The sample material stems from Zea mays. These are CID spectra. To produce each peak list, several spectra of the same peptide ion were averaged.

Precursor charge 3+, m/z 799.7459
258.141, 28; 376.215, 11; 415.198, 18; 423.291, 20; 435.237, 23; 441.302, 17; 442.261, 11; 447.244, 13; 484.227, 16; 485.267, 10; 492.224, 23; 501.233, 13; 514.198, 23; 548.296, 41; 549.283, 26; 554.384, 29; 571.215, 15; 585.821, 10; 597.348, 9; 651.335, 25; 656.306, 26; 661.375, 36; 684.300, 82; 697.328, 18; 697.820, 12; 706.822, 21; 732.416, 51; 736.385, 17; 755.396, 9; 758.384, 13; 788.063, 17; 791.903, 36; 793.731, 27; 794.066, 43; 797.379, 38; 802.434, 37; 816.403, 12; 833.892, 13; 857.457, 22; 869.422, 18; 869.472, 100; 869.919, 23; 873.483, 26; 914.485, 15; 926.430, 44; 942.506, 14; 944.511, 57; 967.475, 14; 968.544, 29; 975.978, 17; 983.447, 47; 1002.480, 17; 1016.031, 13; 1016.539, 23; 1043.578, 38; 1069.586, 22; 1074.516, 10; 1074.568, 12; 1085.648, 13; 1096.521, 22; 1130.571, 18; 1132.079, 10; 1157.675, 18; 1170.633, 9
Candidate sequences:
* HDNFGIIEGLMTTVHAITATQK (prob. 0.99)
Modified residues: none
Formula: C105H169N29O33S
Calculated monoisotopic mass: 2396.2158 Da
Bond coverage: 18 of 21
Taxon: Zea mays
Residues whose order the peaks leave open: D2-N3, T20-K22
Peaks accounted for:
- 869.472: y8
- 684.300: b6
- 732.416: y7
- 983.447: b9
- 926.430: b8
- 794.066: precursor-NH3^3
- 548.296: y5
- 797.379: b7
- 661.375: y6
- 791.903: y15-H2O^2
- 968.544: y9
- 258.141: y2-NH3
- 793.731: precursor-H2O^3
- 656.306: b12-NH3^2
- 651.335: y12^2
- 492.224: b9^2
- 1016.539: y19^2 iso1
- 435.237: y8^2
- 514.198: b4
- 1096.521: b10
- 857.457: y16^2
- 1069.586: y10
- 706.822: b13-NH3^2
- 1130.571: y21^2
- 975.978: b18^2
- 1002.480: b19-H2O^2
- 736.385: y14^2
- 571.215: b5
- 942.506: y18^2
- 967.475: b18-NH3^2
- 1016.031: y19^2
- 447.244: y4
- 376.215: y3
- 585.821: y11^2
- 1170.633: y11